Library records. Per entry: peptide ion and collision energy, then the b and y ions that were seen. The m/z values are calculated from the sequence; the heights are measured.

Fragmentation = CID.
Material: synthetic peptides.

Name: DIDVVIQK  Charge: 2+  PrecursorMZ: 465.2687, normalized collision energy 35
147.11 = 40 "y1"
229.12 = 320 "b2"
275.17 = 30 "y2"
344.15 = 110 "b3"
351.21 = 30 "y6²⁺"
388.26 = 80 "y3"
407.76 = 60 "y7²⁺"
443.21 = 190 "b4"
487.32 = 200 "y4"
542.28 = 110 "b5"
586.39 = 100 "y5"
655.37 = 40 "b6"
701.42 = 1000 "y6"
783.42 = 60 "b7"

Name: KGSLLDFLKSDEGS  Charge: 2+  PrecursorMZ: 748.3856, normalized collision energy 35
273.16 = 20 "b3"
292.11 = 30 "y3"
368.18 = 30 "y7²⁺"
381.21 = 10 "b7²⁺"
386.24 = 80 "b4"
407.14 = 30 "y4"
437.76 = 20 "b8²⁺"
441.71 = 20 "y8²⁺"
494.17 = 80 "y5"
499.32 = 280 "b5"
501.80 = 50 "b9²⁺"
545.32 = 50 "b10²⁺"
555.77 = 90 "y10²⁺"
602.83 = 630 "b11²⁺"
612.31 = 100 "y11²⁺"
614.35 = 770 "b6"
622.27 = 550 "y6"
655.83 = 100 "y12²⁺"
667.35 = 540 "b12²⁺"
684.34 = 150 "y13²⁺"
695.86 = 280 "b13²⁺"
735.35 = 290 "y7"
761.42 = 250 "b7"
874.50 = 1000 "b8"
882.42 = 720 "y8"
997.45 = 460 "y9"
1002.60 = 690 "b9"
1089.63 = 110 "b10"
1110.53 = 220 "y10"
1204.66 = 240 "b11"
1223.62 = 40 "y11"
1310.65 = 60 "y12"
1367.67 = 250 "y13"

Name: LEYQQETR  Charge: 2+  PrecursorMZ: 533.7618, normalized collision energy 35
175.12 = 30 "y1"
243.13 = 280 "b2"
276.17 = 150 "y2"
331.17 = 10 "y5²⁺"
405.21 = 120 "y3"
406.20 = 80 "b3"
412.70 = 410 "y6²⁺"
477.22 = 50 "y7²⁺"
661.33 = 210 "y5"
662.31 = 90 "b5"
791.36 = 50 "b6"
824.39 = 1000 "y6"
892.40 = 20 "b7"
953.43 = 50 "y7"

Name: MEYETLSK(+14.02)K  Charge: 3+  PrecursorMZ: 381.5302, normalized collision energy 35
147.11 = 10 "y1"
188.63 = 40 "y3²⁺"
245.17 = 20 "y4²⁺"
261.09 = 110 "b2"
295.70 = 90 "y5²⁺"
360.22 = 20 "y6²⁺"
376.26 = 70 "y3"
424.15 = 20 "b3"
441.75 = 800 "y7²⁺"
489.34 = 30 "y4"
506.27 = 1000 "y8²⁺"
553.20 = 20 "b4"
590.39 = 30 "y5"
654.24 = 20 "b5"

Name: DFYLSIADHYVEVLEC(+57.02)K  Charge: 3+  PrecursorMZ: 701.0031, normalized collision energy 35
263.10 = 70 "b2"
307.14 = 30 "y2"
426.17 = 140 "b3"
436.19 = 140 "y3"
438.73 = 10 "y7²⁺"
531.75 = 10 "b9²⁺"
539.25 = 80 "b4"
549.27 = 140 "y4"
588.79 = 30 "y9²⁺"
613.28 = 70 "b10²⁺"
626.28 = 40 "b5"
646.30 = 90 "y10²⁺"
648.34 = 180 "y5"
662.81 = 260 "b11²⁺"
681.82 = 220 "y11²⁺"
727.34 = 170 "b12²⁺"
738.36 = 160 "y12²⁺"
739.37 = 100 "b6"
777.38 = 590 "y6"
781.88 = 490 "y13²⁺"
810.40 = 40 "b7"
833.41 = 200 "b14²⁺"
838.42 = 540 "y14²⁺"
876.45 = 30 "y7"
897.93 = 20 "b15²⁺"
919.95 = 1000 "y15²⁺"
977.95 = 20 "b16²⁺"
1062.49 = 20 "b9"
1225.55 = 80 "b10"
1324.62 = 20 "b11"
1453.66 = 20 "b12"

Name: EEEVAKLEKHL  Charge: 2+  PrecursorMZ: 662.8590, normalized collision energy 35
259.09 = 90 "b2"
269.16 = 780 "y2"
320.19 = 20 "y5²⁺"
384.24 = 40 "y6²⁺"
388.14 = 180 "b3"
397.26 = 260 "y3"
400.21 = 10 "b7²⁺"
419.76 = 20 "y7²⁺"
469.30 = 310 "y8²⁺"
487.20 = 80 "b4"
526.30 = 200 "y4"
528.78 = 40 "b9²⁺"
533.82 = 510 "y9²⁺"
558.24 = 120 "b5"
597.31 = 1000 "b10²⁺"
598.34 = 450 "y10²⁺"
639.38 = 390 "y5"
686.34 = 60 "b6"
767.48 = 370 "y6"
799.42 = 230 "b7"
838.51 = 550 "y7"
928.46 = 460 "b8"
937.58 = 170 "y8"
1056.56 = 760 "b9"
1066.63 = 90 "y9"

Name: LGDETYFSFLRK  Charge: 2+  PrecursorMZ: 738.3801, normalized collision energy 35
286.14 = 100 "b3"
303.21 = 90 "y2"
399.24 = 20 "y6²⁺"
415.18 = 80 "b4"
416.30 = 100 "y3"
480.77 = 60 "y7²⁺"
516.23 = 60 "b5"
531.29 = 100 "y8²⁺"
563.37 = 230 "y4"
595.81 = 630 "y9²⁺"
650.40 = 720 "y5"
653.33 = 410 "y10²⁺"
665.33 = 70 "b11²⁺"
679.29 = 100 "b6"
681.84 = 480 "y11²⁺"
797.47 = 1000 "y6"
826.36 = 50 "b7"
913.39 = 30 "b8"
960.53 = 880 "y7"
1060.46 = 20 "b9"
1061.58 = 570 "y8"
1173.55 = 40 "b10"
1190.62 = 80 "y9"
1305.65 = 40 "y10"
1329.65 = 150 "b11"
1362.67 = 30 "y11"

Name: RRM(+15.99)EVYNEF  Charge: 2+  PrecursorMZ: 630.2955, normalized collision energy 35
483.23 = 167 "b7²⁺"
547.76 = 1000 "b8²⁺"
589.29 = 833 "b4"
671.30 = 333 "y5"